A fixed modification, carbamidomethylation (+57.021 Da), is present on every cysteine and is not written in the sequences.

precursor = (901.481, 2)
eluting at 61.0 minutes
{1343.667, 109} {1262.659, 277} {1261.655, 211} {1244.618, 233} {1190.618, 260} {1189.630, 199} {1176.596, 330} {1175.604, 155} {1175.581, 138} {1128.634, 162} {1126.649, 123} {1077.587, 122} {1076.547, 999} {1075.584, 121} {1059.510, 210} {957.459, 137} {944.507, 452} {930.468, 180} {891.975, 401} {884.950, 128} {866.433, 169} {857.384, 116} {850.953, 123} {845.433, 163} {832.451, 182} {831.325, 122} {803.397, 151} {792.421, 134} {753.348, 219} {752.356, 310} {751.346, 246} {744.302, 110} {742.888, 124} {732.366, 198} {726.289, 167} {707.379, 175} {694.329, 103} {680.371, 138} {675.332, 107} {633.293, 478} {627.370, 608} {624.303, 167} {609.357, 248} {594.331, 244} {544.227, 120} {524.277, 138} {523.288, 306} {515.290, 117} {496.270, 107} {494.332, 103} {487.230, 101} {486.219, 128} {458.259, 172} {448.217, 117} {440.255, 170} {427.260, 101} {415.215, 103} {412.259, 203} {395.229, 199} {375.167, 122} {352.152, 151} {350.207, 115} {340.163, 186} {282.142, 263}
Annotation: y7 (832.451) | y10 (1175.581) | b4 (427.260) | b6 (627.370) | b14++ (792.421) | y8-NH3 (930.468) | y9-NH3 (1059.510) | b5-H2O (496.270) | b6-H2O (609.357)
Proposed sequence: VLVDSLVEDDRTLQSL (prob. 0.55)
Observed mass: 1800.947 Da

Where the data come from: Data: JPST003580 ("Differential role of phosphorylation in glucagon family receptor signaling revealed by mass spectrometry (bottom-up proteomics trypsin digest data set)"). Taxon: Homo sapiens. Sample conditions: strain: FreeStyle 293-F; material: cells; treatment: glucagon (1-29); dose: 1 µM; time: 10 min. The protease used was trypsin.